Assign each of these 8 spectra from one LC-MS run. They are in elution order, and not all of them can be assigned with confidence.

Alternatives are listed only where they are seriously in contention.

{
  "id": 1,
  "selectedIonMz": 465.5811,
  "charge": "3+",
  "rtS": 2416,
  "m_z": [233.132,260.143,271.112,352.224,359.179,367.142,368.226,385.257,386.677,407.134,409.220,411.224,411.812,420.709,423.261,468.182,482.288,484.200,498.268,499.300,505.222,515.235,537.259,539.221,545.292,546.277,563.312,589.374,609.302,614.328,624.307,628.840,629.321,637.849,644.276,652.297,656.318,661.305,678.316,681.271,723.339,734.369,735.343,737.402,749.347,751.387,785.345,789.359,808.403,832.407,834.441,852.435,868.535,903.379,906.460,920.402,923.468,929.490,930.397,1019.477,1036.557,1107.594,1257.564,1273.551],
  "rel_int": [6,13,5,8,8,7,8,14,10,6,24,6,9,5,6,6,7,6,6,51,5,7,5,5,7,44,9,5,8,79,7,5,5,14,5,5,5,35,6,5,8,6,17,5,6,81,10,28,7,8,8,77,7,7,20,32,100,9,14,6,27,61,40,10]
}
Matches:
* C(pam)LALATHDNPLR	0.99
Explained intensity: 50%
Bond coverage: 8 of 11
Protein: Sarcoplasmic/endoplasmic reticulum calcium ATPase 2 (ATP2A2, P16615)
Interpreted peaks: 260.143 a2, 359.179 b3, 368.226 y3-NH3, 385.257 y3, 468.182 internal-THDN, 499.300 y4, 545.292 y10-H2O++, 614.328 y5, 751.387 y6, 852.435 y7, 923.468 y8, 1036.557 y9, 1107.594 y10

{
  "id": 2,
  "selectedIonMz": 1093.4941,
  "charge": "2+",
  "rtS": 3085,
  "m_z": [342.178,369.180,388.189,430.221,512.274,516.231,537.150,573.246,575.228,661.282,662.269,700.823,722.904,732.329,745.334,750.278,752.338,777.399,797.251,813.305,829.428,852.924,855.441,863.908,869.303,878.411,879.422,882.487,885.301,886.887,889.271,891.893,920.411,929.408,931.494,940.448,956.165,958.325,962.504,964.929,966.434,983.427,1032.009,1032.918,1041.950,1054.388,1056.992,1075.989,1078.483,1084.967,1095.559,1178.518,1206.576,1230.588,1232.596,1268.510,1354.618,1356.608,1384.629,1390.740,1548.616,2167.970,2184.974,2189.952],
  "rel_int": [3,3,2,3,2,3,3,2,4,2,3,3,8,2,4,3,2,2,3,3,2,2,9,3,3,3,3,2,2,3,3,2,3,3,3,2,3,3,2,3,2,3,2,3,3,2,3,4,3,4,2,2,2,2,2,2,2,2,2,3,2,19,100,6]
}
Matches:
* SAVEEGTASGSDGNFSEDVLSK	0.90
Explained intensity: 8%
Bond coverage: 6 of 21
Protein: Leucine-rich repeat serine/threonine-protein kinase 2 (LRRK2, Q5S007)
Interpreted peaks: 369.180 b4-H2O, 516.231 b5, 573.246 b6, 745.334 b8, 777.399 y7, 891.893 y18-NH3++, 964.929 y19++, 1084.967 p-NH3++, 1354.618 y13

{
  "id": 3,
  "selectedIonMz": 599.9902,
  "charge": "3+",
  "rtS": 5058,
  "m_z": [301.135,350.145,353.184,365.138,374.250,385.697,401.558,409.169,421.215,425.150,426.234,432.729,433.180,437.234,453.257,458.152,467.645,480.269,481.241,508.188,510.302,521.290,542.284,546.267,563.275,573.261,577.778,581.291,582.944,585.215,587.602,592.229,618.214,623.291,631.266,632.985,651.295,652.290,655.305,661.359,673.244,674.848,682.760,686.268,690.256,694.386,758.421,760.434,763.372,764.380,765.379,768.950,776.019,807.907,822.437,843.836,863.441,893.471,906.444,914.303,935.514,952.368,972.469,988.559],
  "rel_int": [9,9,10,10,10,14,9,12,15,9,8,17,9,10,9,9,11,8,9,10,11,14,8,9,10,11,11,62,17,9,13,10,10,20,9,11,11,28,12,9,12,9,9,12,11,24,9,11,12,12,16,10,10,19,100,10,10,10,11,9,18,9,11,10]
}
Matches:
* IPHEC(pam)LVIGALESAFK	0.90
Explained intensity: 29%
Bond coverage: 7 of 15
Protein: Protein phosphatase 1H (PPM1H, Q9ULR3)
Interpreted peaks: 563.275 y5-H2O, 581.291 y5, 651.295 b5, 661.359 y12++, 694.386 y6, 764.380 b6, 822.437 y8, 863.441 b7, 935.514 y9

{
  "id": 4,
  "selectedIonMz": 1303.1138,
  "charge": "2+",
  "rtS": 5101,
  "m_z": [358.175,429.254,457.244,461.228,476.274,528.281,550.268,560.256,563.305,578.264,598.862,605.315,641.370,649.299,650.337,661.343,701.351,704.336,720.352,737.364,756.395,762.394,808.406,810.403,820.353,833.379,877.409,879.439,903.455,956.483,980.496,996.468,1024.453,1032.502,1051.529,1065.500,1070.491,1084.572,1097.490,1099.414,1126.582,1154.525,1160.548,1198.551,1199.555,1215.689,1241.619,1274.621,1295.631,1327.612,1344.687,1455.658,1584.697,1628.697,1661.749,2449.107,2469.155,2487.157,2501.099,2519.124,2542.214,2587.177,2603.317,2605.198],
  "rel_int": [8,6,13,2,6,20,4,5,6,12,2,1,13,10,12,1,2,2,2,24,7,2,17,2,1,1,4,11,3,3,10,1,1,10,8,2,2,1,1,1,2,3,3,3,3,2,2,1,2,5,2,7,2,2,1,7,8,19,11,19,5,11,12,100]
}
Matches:
* GM(ox)QVINPM(ox)GWDAFGLPAENAAVER	0.60
* other	0.40
Interpreted peaks: 457.244 y4-NH3, 528.281 y5-NH3, 956.483 y9, 1126.582 y11, 1274.621 y23++, 1344.687 y13

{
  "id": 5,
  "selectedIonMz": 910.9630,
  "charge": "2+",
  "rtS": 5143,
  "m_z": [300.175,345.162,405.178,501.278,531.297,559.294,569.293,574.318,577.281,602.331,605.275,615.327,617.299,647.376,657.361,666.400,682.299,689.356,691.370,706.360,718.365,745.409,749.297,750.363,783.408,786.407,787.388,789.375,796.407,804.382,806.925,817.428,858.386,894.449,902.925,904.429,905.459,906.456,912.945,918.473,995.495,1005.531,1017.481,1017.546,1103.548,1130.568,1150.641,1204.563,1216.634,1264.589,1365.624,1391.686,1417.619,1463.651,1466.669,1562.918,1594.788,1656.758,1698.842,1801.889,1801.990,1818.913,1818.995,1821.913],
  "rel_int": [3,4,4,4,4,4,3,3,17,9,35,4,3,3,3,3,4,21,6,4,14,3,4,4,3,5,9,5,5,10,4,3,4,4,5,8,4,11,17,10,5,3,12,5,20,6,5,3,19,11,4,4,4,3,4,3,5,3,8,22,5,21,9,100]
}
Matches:
* LLTYAEIDIC(pam)PANWK	0.90
Explained intensity: 6%
Bond coverage: 4 of 14
Protein: Cyclin-Y (CCNY, Q8ND76)
Interpreted peaks: 615.327 y5, 691.370 b6, 789.375 y6, 1017.481 y8, 1130.568 y9

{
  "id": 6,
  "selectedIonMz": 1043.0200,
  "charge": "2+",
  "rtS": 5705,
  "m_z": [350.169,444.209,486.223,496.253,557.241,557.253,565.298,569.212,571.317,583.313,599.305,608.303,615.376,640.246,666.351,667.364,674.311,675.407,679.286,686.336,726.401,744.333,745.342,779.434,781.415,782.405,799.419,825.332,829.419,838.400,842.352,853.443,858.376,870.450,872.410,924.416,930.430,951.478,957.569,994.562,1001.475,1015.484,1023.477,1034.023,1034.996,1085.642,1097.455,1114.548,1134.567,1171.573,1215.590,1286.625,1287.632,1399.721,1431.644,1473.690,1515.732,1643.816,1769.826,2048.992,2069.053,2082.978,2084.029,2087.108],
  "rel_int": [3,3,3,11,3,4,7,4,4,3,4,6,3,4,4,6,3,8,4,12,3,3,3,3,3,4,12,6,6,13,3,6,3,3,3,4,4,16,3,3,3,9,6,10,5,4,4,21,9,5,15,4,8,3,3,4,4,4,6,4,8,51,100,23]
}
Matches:
* SLLEQDLATYITEC(pam)SSLK	0.90
Explained intensity: 28%
Bond coverage: 8 of 17
Protein: Citron Rho-interacting kinase (CIT, O14578)
Interpreted peaks: 571.317 b5, 599.305 y10-H2O++, 608.303 y5, 686.336 b6, 781.415 b7-H2O, 782.405 b7-NH3, 799.419 b7, 838.400 y7, 853.443 b8-NH3, 870.450 b8, 951.478 y8, 1034.023 p-H2O++, 1114.548 y9, 1134.567 b10, 1215.590 y10, 1286.625 y11, 1399.721 y12
Likely co-fragmented peptide: FTYGFQNIVDAYGIGTYR/2 at m/z 1043.01, with 496.253 y4, 744.333 b6, 829.419 y7, 858.376 b7, 1015.484 y9

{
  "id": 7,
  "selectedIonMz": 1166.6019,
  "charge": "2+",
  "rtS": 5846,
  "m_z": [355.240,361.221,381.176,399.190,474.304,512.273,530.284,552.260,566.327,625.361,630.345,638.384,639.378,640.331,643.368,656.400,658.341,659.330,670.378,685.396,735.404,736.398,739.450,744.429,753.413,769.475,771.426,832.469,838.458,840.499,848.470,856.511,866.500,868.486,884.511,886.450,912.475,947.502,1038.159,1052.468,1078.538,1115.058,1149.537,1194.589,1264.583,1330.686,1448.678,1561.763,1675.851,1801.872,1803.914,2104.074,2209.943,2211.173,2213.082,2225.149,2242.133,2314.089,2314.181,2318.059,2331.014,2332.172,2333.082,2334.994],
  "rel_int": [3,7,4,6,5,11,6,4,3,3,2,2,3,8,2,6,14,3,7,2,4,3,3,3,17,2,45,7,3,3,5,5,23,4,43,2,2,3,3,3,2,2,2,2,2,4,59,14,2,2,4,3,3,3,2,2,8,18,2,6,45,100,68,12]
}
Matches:
* DLTSIQLLPSGEMDPNFISVR	0.99
Explained intensity: 43%
Bond coverage: 10 of 20
Protein: Rab3 GTPase-activating protein non-catalytic subunit (RAB3GAP2, Q9H2M9)
Interpreted peaks: 361.221 y3, 399.190 b4-H2O, 474.304 y4, 512.273 b5-H2O, 530.284 b5, 630.345 a6, 640.331 b6-H2O, 658.341 b6, 753.413 b7-H2O, 771.426 b7, 832.469 y7, 856.511 a8, 866.500 b8-H2O, 884.511 b8, 947.502 y8, 1078.538 y9, 1448.678 y13, 1561.763 y14, 2104.074 y19

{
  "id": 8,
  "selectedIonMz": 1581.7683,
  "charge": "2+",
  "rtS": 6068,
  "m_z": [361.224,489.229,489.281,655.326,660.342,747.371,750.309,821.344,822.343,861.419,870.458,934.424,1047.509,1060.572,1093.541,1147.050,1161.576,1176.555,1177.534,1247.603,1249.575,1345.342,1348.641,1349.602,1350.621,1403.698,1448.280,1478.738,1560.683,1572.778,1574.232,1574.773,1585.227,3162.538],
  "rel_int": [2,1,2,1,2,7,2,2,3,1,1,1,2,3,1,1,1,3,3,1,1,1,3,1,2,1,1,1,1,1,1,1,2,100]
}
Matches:
* MGMEAVMALLEATPDTPAC(pam)VVTLSGNQSVR	0.90
Explained intensity: 84%
Bond coverage: 13 of 29
Protein: ATP-dependent 6-phosphofructokinase, liver type (PFKL, P17858)
Interpreted peaks: 361.224 y3, 489.281 y4, 660.342 y6, 747.371 y7, 750.309 b7, 821.344 b8, 934.424 b9, 1047.509 b10, 1060.572 y10, 1176.555 b11, 1247.603 b12, 1348.641 b13, 1478.738 y28-H2O++, 1560.683 b15, 1572.778 p-H2O++, 3162.538 p

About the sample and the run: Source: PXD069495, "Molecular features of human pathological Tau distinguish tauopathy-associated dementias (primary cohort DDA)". Species of origin: Homo sapiens. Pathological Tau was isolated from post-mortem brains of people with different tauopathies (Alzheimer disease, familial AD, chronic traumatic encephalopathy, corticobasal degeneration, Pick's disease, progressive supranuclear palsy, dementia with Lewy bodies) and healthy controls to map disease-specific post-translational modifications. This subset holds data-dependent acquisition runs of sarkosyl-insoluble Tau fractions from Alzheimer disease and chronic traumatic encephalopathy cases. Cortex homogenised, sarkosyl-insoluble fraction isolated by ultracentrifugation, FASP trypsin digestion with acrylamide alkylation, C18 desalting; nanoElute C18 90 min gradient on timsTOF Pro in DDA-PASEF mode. Conditions of this sample: material: cerebral cortex; clinical group: chronic traumatic encephalopathy; extract: sarkosyl-insoluble fraction. The proteins underwent trypsin digestion. Acquisition was done on timsTOF Pro.